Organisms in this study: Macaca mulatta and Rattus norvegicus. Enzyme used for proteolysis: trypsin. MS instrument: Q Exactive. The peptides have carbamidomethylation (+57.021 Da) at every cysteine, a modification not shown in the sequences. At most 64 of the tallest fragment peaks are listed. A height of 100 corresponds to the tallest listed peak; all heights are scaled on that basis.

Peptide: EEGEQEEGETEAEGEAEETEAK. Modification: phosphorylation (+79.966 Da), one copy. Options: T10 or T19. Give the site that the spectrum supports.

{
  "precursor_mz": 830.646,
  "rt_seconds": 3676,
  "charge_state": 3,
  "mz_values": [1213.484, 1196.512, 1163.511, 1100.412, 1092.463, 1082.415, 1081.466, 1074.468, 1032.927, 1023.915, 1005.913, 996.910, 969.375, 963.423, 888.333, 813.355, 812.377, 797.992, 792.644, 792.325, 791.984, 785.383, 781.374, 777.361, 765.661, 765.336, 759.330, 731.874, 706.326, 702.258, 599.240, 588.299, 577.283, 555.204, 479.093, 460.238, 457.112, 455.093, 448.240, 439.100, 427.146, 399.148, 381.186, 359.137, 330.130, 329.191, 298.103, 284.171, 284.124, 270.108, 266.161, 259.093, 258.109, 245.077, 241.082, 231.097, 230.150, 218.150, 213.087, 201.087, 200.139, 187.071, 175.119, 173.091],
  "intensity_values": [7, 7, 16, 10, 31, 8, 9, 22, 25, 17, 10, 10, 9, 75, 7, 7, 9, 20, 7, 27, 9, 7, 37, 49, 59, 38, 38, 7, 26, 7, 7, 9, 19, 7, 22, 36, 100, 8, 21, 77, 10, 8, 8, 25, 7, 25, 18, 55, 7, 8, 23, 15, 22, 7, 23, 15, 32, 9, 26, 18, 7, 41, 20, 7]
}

Position of the modification: T10. Written out: EEGEQEEGET(+79.97)EAEGEAEETEAK. It is T10, and not T19, that fits y7 at 777.361, y9 at 963.423 and y10 at 1092.463.

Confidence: 99%
Peak labels:
  200.139 y2-H2O
  218.150 y2
  231.097 a2
  241.082 b2-H2O
  258.109 internal AEG
  259.093 b2
  298.103 b3-H2O
  330.130 internal EAE
  427.146 b4-H2O
  448.240 y4
  555.204 b5-H2O
  577.283 y5
  702.258 b6
  706.326 y6
  777.361 y7
  797.992 precursor-H3PO4+++
  963.423 y9
  1074.468 y10-H2O
  1092.463 y10
  1163.511 y11